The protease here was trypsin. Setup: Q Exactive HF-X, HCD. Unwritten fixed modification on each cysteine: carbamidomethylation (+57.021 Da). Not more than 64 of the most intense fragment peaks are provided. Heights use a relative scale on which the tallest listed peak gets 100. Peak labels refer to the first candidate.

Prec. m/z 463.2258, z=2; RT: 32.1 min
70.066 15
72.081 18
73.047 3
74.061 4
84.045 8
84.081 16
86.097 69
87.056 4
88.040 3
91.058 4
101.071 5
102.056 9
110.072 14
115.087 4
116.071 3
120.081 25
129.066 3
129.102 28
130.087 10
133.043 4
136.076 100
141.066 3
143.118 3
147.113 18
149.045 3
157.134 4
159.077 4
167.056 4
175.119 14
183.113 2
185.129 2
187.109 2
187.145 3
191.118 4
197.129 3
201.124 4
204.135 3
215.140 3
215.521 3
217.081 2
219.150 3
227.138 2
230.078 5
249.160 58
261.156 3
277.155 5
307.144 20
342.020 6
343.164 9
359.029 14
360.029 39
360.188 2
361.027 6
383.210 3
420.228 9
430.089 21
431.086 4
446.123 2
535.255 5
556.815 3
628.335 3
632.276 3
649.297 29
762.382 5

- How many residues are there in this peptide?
  Length: 7 residues.

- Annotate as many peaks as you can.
  imm. K-NH3: 84.08
imm. L/I: 86.10
imm. N: 87.06
imm. D: 88.04
y1-H2O: 129.10
y1-NH3: 130.09
imm. C(cam): 133.04
imm. Y: 136.08
y1: 147.11
int. ND: 230.08
a2: 249.16
b2: 277.16
y2: 307.14
int. IND: 343.16
y3: 420.23
y4: 535.26
y5-NH3: 632.28
y5: 649.30
y6: 762.38

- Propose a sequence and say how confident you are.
  YINDLCK
Probability: 99%
Close rivals: -

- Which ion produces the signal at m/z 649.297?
  m/z 649.297 corresponds to y5, i.e. the last 5 residues (NDLCK), charge 1+.